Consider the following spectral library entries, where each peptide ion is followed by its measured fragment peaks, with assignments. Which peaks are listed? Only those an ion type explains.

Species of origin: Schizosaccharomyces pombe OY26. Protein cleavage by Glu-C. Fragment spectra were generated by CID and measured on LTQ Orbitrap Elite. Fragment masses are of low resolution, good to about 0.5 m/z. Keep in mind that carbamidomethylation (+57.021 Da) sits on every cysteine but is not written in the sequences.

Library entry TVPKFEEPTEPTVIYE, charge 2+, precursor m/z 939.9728
(311.2,126) = y2
(424.2,53) = y3
(628.4,56) = b11²⁺
(702.5,57) = b6
(721.4,357) = y6
(722.4,129) = y6+i
(785.1,93) = b14²⁺
(831.5,205) = b7
(832.6,114) = b7+i
(840.2,999) = y14²⁺
(850.5,42) = y7
(1030.7,40) = y9-H2O
(1048.6,357) = y9
(1049.7,166) = y9+i
(1140.5,63) = b10-H2O
(1158.6,441) = b10
(1177.5,97) = y10
(1178.6,46) = y10+i
(1255.8,86) = b11
(1256.6,81) = b11+i
(1455.8,180) = b13
(1568.9,229) = b14
(1569.9,203) = b14+i
(1678.9,51) = y14
Est. probability: 99%

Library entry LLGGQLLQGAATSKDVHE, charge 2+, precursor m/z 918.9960
(285.1,149) = y2
(384.2,116) = y3
(452.2,131) = b5-NH3
(469.3,101) = b5
(499.2,113) = y4
(565.3,117) = b6-NH3
(582.5,112) = b6
(627.4,102) = y5
(677.6,65) = b7-H2O
(695.4,62) = b7
(714.5,230) = y6
(805.8,300) = y16²⁺
(815.4,283) = y7
(823.3,143) = b8
(845.6,422) = b17²⁺
(862.3,109) = y17²⁺ or b9-H2O
(886.4,371) = y8
(887.3,176) = y8+i
(957.4,95) = y9
(996.5,135) = y10-H2O
(1014.4,999) = y10
(1015.5,337) = y10+i
(1022.5,77) = b11
(1124.6,163) = y11-H2O
(1125.5,751) = y11-NH3
(1126.5,234) = y11-NH3+i
(1142.8,141) = y11
(1237.7,96) = y12-H2O
(1255.6,444) = y12
(1256.7,148) = y12+i
(1368.7,163) = y13
(1454.0,239) = b15
(1454.8,212) = b15+i
(1553.0,423) = b16
(1611.0,85) = y16
Est. probability: 99%